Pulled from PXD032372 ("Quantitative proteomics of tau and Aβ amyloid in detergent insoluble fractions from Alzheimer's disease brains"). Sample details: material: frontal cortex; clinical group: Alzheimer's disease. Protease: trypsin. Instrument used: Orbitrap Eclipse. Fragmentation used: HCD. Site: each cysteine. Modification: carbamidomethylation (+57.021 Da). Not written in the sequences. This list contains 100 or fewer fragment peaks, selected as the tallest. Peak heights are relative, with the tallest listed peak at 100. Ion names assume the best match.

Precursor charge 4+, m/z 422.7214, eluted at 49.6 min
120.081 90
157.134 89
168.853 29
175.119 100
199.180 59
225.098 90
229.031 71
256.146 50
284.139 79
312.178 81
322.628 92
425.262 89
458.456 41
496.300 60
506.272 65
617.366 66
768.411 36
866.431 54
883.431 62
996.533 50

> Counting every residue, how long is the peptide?
The peptide is 15 residues long.

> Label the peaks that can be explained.
y(1) 175.119
y(2) 312.178
y(3) 425.262
y(4) 496.300
y(7) 768.411
y(8) 883.431
b(5) 506.272
a(2) 157.134
internal-SH 225.098
internal-PW-CO 256.146
internal-PW 284.139

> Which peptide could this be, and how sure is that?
{"ALSHPWIDGNTALHR": "almost certain, 99%"}

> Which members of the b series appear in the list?
b5.